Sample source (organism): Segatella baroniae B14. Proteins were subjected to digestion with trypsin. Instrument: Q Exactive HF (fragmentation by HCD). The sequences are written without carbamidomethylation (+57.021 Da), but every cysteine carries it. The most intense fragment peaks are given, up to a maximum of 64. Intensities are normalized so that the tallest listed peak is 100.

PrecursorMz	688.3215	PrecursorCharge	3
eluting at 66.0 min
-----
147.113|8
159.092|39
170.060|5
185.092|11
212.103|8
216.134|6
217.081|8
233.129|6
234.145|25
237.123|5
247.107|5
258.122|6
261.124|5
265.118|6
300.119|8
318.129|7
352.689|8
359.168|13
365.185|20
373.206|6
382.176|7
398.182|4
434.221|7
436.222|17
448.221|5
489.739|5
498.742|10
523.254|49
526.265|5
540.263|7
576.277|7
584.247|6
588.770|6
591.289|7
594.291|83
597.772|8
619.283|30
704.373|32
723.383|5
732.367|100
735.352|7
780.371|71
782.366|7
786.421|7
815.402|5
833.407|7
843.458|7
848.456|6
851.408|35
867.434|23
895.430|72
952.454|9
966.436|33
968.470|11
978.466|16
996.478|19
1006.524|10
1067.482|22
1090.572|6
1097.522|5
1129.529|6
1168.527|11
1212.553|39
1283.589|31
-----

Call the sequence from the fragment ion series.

Precursor record: m/z 688.3215 | charge 3+ | neutral mass 2061.943 Da.

y ladder from the C-terminus, baseline water + proton = 19.018:
y1 147.113: +128.095 = K
y2 234.145: +87.032 = S
y3 365.185: +131.040 = M
y4 436.222: +71.037 = A
y5 523.254: +87.032 = S
y6 594.291: +71.037 = A
y7 780.371: +186.080 = W
y8 851.408: +71.037 = A
y9 966.436: +115.028 = D
y10 1067.482: +101.046 = T
y11 1168.527: +101.045 = T
Taking the last y ion from MH+ leaves 894.42 = residues not identified by this step

We read the b series from the N-terminus, starting from a proton (1.007):
b? 359.168: +358.161 = residues not identified by this step
b? 619.283: +260.115 = a gap (could be L/I + M(+15.99), or P + Y, in either order)
b? 732.367: +113.084 = L/I
b? 895.430: +163.063 = Y
b? 996.478: +101.048 = T
b? 1097.522: +101.044 = T
b? 1212.553: +115.031 = D
b? 1283.589: +71.036 = A

Reading, N- to C-terminus: (358.161 Da)(260.115 Da)LYTTDAWASAMSK (unresolved stretches are given as masses). L is written for L/I.

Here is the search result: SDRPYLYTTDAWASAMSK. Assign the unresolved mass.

358.161 = SDR (calculated 358.160)
260.115 = PY (calculated 260.116)
Peptide mass: 2061.947 Da (calculated).

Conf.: 0.99
Labelled peaks: 147.113 is y_1 | 159.092 is immonium W | 216.134 is y_2-H2O | 217.081 is TD internal | 233.129 is PY-CO internal | 234.145 is y_2 | 237.123 is YT-CO internal | 247.107 is YT-H2O internal | 258.122 is AW internal | 261.124 is PY internal | 265.118 is YT internal | 300.119 is TTD-H2O internal | 318.129 is TTD internal | 359.168 is b_3 | 365.185 is y_3 | 382.176 is y_7-NH3 2+ | 436.222 is y_4 | 448.221 is b_7 2+ | 489.739 is b_8-H2O 2+ | 498.742 is b_8 2+ | 523.254 is y_5 | 540.263 is b_9-H2O 2+ | 576.277 is y_6-H2O | 591.289 is a_5 | 594.291 is y_6 | 597.772 is b_10-H2O 2+ | 619.283 is b_5 | 704.373 is a_6 | 732.367 is b_6 | 780.371 is y_7 | 851.408 is y_8 | 867.434 is a_7 | 895.430 is b_7 | 966.436 is y_9 | 978.466 is b_8-H2O | 996.478 is b_8 | 1067.482 is y_10 | 1097.522 is b_9 | 1168.527 is y_11 | 1212.553 is b_10 | 1283.589 is b_11